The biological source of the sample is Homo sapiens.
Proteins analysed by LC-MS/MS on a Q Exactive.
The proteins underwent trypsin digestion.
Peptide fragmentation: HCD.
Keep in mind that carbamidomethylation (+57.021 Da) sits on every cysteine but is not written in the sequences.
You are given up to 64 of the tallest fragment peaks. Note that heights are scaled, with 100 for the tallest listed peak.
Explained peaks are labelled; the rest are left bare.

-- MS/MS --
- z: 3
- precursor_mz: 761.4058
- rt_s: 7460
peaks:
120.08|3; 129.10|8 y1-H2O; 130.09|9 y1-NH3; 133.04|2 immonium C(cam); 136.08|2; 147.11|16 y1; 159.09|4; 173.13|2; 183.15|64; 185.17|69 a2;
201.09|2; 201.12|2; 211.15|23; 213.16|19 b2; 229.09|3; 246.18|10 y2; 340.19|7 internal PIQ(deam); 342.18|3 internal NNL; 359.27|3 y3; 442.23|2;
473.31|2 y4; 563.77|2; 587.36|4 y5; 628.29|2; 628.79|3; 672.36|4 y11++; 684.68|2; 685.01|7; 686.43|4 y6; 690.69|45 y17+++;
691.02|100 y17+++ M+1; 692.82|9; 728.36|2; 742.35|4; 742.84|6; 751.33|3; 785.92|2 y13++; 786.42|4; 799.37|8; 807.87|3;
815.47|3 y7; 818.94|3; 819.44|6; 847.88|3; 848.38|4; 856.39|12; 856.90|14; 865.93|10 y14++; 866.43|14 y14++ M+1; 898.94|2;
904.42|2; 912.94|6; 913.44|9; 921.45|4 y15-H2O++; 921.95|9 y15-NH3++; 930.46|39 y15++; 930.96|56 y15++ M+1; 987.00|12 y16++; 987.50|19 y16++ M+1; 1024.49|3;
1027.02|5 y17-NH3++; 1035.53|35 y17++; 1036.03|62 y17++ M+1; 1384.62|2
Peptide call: VIPIQ(deam)CNIRNEEEVNNLVK
Conf.: likely, 70%
Other contenders: VIPIQCN(deam)IRNEEEVNNLVK [long shot, 25%]; VIPIQCNIRN(deam)EEEVNNLVK [long shot, 5%]
These differ only in where the modification sits.
From protein: Peroxisomal trans-2-enoyl-CoA reductase (PECR, Q9BY49)
Protein positions: 74-92
Protein's organism: Homo sapiens